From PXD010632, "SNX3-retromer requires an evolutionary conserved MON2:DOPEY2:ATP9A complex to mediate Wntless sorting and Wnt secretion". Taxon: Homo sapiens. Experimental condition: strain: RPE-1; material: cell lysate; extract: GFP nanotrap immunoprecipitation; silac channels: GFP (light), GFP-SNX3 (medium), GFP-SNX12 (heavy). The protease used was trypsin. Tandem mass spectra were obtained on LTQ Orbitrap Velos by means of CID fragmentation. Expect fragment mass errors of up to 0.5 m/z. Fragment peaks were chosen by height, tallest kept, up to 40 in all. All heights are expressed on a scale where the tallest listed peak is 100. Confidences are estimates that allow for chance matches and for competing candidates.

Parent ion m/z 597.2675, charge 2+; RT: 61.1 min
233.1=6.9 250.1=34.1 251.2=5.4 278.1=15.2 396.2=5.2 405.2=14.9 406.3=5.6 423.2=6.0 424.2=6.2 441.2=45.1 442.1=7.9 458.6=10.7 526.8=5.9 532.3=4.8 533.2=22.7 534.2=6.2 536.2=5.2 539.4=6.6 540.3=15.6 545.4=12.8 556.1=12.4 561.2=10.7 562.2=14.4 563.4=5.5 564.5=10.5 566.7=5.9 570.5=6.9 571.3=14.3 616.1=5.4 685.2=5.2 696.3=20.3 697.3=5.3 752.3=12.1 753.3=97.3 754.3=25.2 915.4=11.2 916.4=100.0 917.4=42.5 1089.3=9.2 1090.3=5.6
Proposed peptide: NYYGYQGYR[Label:13C(6)15N(4)] - firm, 99%
Modifications: a heavy SILAC label on R9
Monoisotopic mass: 1192.5177 Da
Precursor error: +2.3 ppm
Explained intensity: 73%
Neutral mass: 1192.520 Da
Ions assigned:
233.1=6.9 [n/a] 250.1=34.1 [a2] 251.2=5.4 [n/a] 278.1=15.2 [b2] 396.2=5.2 [n/a] 405.2=14.9 [y3] 406.3=5.6 [y3+i] 423.2=6.0 [b3-18] 424.2=6.2 [b3-17] 441.2=45.1 [b3] 442.1=7.9 [b3+i] 458.6=10.7 [y7(2+)] 526.8=5.9 [n/a] 532.3=4.8 [n/a] 533.2=22.7 [y4] 534.2=6.2 [y4+i] 536.2=5.2 [n/a] 539.4=6.6 [n/a] 540.3=15.6 [y8(2+)] 545.4=12.8 [n/a] 556.1=12.4 [n/a] 561.2=10.7 [n/a] 562.2=14.4 [n/a] 563.4=5.5 [n/a] 564.5=10.5 [n/a] 566.7=5.9 [n/a] 570.5=6.9 [n/a] 571.3=14.3 [n/a] 616.1=5.4 [n/a] 685.2=5.2 [n/a] 696.3=20.3 [y5] 697.3=5.3 [y5+i] 752.3=12.1 [n/a] 753.3=97.3 [y6] 754.3=25.2 [y6+i] 915.4=11.2 [n/a] 916.4=100.0 [y7] 917.4=42.5 [y7+i] 1089.3=9.2 [n/a] 1090.3=5.6 [n/a]